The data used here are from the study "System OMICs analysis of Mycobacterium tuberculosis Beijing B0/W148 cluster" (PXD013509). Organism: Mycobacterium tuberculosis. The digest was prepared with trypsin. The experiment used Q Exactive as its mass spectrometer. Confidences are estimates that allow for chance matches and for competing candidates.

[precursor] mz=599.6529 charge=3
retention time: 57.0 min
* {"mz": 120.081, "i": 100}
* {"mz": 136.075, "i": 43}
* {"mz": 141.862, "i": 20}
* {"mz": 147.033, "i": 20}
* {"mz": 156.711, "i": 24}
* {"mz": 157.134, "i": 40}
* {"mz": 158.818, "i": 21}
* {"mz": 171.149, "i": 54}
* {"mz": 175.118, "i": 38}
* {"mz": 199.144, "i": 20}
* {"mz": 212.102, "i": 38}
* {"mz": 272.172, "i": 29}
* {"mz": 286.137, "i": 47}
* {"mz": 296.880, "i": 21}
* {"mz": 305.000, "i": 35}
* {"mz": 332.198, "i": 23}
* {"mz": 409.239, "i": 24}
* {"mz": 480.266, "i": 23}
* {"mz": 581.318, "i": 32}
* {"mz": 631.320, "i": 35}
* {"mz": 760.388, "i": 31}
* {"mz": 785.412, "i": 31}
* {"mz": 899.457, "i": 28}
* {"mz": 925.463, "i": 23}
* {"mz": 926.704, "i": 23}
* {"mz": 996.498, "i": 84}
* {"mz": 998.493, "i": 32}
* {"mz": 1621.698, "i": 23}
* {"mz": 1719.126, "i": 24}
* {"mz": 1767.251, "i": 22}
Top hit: IGDAFLALPNGFTAHPR (confident, 99%)
PTMs: none
Elemental formula: C83H125N23O22
Monoisotopic mass: 1795.9370 Da
Precursor error: -0.0 ppm
Matched intensity: 50%
Protein match: Multifunctional 2-oxoglutarate metabolism enzyme (kgd, P9WIS5)
Residues: 847-863
Protein's organism: Mycobacterium tuberculosis
What each peak is: 120.081 -> imm(F); 175.118 -> y1; 212.102 -> internal PN; 272.172 -> y2; 286.137 -> b3; 332.198 -> internal AFL; 409.239 -> y3; 480.266 -> y4; 581.318 -> y5; 785.412 -> y7; 899.457 -> y8; 996.498 -> y9